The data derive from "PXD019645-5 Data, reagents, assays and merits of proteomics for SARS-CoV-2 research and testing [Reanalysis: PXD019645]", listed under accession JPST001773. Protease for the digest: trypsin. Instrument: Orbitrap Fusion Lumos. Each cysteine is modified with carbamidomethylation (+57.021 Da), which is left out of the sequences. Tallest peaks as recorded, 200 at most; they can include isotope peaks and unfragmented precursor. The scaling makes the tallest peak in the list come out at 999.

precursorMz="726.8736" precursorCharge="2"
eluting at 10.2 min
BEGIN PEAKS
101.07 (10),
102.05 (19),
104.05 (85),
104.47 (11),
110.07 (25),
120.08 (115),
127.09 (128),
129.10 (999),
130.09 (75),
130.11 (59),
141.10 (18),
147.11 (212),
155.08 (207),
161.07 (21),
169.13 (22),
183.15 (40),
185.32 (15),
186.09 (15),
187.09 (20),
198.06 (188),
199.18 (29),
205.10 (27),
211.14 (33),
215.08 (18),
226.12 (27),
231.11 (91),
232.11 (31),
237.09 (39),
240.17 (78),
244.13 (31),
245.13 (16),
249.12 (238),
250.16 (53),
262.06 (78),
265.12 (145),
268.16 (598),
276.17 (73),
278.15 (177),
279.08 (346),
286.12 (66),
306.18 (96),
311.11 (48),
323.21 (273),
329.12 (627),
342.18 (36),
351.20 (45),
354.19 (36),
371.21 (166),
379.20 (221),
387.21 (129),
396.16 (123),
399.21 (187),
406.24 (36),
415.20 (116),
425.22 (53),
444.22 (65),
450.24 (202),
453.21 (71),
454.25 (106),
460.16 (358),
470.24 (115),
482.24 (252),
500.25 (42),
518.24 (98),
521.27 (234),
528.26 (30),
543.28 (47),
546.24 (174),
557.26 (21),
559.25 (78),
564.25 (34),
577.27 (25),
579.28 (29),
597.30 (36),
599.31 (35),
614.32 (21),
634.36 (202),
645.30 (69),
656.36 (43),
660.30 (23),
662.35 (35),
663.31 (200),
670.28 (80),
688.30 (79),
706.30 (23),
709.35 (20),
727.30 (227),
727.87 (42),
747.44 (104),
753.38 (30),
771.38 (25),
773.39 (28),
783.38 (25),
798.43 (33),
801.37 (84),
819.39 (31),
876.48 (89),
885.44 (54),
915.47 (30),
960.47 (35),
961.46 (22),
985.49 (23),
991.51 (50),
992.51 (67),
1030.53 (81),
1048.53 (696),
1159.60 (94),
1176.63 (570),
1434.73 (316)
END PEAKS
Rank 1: EFKGDEILAATMK 0.99
Modifications: none | Precursor mass error: -0.3 ppm | Matched intensity: 42% | Cleavages seen: 12 of 12 | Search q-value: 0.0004 | Neutral mass: 1451.733 Da
What each peak is: 102.05 -> a1 | 104.05 -> M immonium | 120.08 -> F immonium | 129.10 -> y1-H2O | 130.09 -> y1-NH3 | 130.11 -> y1-H2O M+1 | 147.11 -> y1 | 226.12 -> int AAT-H2O | 244.13 -> int AAT | 249.12 -> a2 | 278.15 -> y2 | 379.20 -> y3 | 387.21 -> b3-H2O | 444.22 -> b4-H2O | 450.24 -> y4 | 521.27 -> y5 | 559.25 -> b5-H2O | 634.36 -> y6 | 645.30 -> b12-NH3^2 | 662.35 -> y12^2 | 706.30 -> b6 | 747.44 -> y7 | 801.37 -> b7-H2O | 819.39 -> b7 | 876.48 -> y8 | 985.49 -> b9-H2O | 991.51 -> y9 | 1030.53 -> y10-H2O | 1048.53 -> y10 | 1159.60 -> y11-NH3 | 1176.63 -> y11